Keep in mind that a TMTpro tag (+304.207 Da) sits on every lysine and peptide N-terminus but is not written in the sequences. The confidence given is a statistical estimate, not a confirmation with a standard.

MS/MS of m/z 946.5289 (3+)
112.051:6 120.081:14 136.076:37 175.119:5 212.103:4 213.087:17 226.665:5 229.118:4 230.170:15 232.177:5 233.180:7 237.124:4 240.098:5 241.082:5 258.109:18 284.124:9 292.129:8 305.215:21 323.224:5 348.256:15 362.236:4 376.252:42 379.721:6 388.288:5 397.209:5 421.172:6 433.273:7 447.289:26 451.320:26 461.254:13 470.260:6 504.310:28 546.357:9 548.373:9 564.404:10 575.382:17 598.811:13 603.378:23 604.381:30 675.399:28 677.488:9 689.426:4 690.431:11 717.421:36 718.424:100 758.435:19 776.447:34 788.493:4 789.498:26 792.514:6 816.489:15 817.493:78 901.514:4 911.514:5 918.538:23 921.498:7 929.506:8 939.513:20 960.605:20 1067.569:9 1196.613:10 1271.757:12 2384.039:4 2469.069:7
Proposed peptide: GAIETYQEVASLPDVPADLLK
Reliability: confident
Modified residues: only the fixed ones
Molecular formula: C116[13C]14H211N25[15N]4O40
Precursor mass error: -2.5 ppm
Share of listed intensity explained: 31%
Backbone bonds with an ion: 14 of 20
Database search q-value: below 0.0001
From protein: Aspartyl/asparaginyl beta-hydroxylase (ASPH, Q12797)
Location: 400-420
Protein's organism: Homo sapiens
Measured neutral mass: 2836.565 Da
Order not fixed by the main ion series: V9-L12, P13-V15, P16-A17
Assignments: 136.076 Imm-Y; 284.124 int PAD; 305.215 intact tag; 362.236 b1; 397.209 int PADL; 421.172 int YQE; 433.273 b2; 451.320 y1; 546.357 b3; 564.404 y2; 675.399 b4; 677.488 y3; 758.435 b5-H2O; 776.447 b5; 792.514 y4; 911.514 a6; 921.498 b6-H2O; 939.513 b6; 960.605 y6; 1067.569 b7; 1196.613 b8; 1271.757 y9

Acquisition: The origin of the sample is Homo sapiens. Sample details: strain: LNCaP; material: nuclear lysate. Protease: trypsin. The mass spectrometer used was Orbitrap Exploris 480, with HCD as the fragmentation method.